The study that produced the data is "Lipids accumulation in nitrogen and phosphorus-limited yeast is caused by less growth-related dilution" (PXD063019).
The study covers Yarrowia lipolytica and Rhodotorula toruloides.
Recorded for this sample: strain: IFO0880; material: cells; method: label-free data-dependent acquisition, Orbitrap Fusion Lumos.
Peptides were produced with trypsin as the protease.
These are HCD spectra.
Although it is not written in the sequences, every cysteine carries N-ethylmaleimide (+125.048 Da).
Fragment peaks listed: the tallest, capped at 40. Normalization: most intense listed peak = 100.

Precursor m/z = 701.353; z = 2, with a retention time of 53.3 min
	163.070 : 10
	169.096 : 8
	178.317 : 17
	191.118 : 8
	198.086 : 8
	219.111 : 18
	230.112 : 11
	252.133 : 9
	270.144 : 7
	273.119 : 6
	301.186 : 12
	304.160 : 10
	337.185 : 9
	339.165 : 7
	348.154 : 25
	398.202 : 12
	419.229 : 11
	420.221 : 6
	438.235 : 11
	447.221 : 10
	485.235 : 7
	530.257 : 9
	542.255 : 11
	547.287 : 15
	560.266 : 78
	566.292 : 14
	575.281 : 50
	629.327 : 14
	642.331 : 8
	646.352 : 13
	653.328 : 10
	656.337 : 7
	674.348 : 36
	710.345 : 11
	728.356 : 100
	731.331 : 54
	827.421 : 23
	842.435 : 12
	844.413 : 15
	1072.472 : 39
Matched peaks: 163.070 y2, 560.266 y6, 728.356 y8, 827.421 y9, 219.111 b2, 348.154 b3, 447.221 b4, 575.281 b6, 674.348 b7, 842.435 b9, 273.119 y3-H2O, 542.255 y6-H2O, 710.345 y8-H2O, 656.337 b7-H2O, 191.118 a2, 419.229 a4, 547.287 a6, 646.352 a7, 169.096 int. PA, 230.112 int. TQ, 252.133 int. PAT-H2O, 270.144 int. PAT, 337.185 int. PAPA, 398.202 int. PATQ, 438.235 int. PAPAT, 485.235 int. PATQS, 566.292 int. PAPATQ
Likeliest peptide: FAEVGAVPAPATQSG, firm, 99%
Mods: none
Molecular formula: C62H96N16O21
Intensity explained: 72%
Backbone bonds with an ion: 7 of 14
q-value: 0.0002
From protein: Small ribosomal subunit protein mS23 (FGENESH: predicted gene_2.537, A0A0K3CA25)
Position in protein: 324-338
Order not fixed by the main ion series: F1-A2, G5-A6, P8-A9, P10-Q13, S14-G15